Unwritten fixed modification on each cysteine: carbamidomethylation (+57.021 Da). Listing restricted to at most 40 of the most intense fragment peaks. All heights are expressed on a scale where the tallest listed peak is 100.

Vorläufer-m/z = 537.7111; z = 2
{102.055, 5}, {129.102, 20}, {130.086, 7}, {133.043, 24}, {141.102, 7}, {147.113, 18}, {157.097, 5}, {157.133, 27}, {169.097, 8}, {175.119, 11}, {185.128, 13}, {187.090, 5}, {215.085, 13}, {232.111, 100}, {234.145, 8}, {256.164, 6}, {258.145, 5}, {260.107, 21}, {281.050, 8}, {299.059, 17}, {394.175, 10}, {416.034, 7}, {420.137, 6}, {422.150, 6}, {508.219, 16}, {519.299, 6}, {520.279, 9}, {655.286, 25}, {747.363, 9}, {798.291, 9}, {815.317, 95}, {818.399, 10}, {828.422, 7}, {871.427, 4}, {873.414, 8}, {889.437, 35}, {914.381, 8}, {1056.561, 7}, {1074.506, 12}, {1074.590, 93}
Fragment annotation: y1 +K = 147.113 | y2 +S = 234.145 | y3 +C = 394.175 | y4 +N = 508.219 | y5 +F = 655.286 | y6 +C = 815.317 | y7 +V = 914.381 | b2 +CV = 260.107 | b3 +C = 420.137 | y1-H2O = 129.102 | y1-NH3 = 130.086 | y6-NH3 = 798.291 | a1 = 133.043 | a2 = 232.111 | internal CFN = 422.150
Best candidate: CVCFNCSK (99%)
Elemental formula: C42H67N13O14S3
Cleavages seen: 7 of 7
Precursor neutral mass: 1073.408 Da
Stretches of unproven order: none

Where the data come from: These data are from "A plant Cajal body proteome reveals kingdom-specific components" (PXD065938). Sample from Nicotiana benthamiana. The sample: material: leaf nuclear fractions and isolated Cajal bodies; extract: fluorescence-activated sorted nuclei and particles, crosslink reversed; method: label-free, Orbitrap Exploris 480, top20 HCD; pooled peak list. Proteolysis: trypsin. Where isotope peaks gave a fragment's charge, it was converted to its singly charged m/z.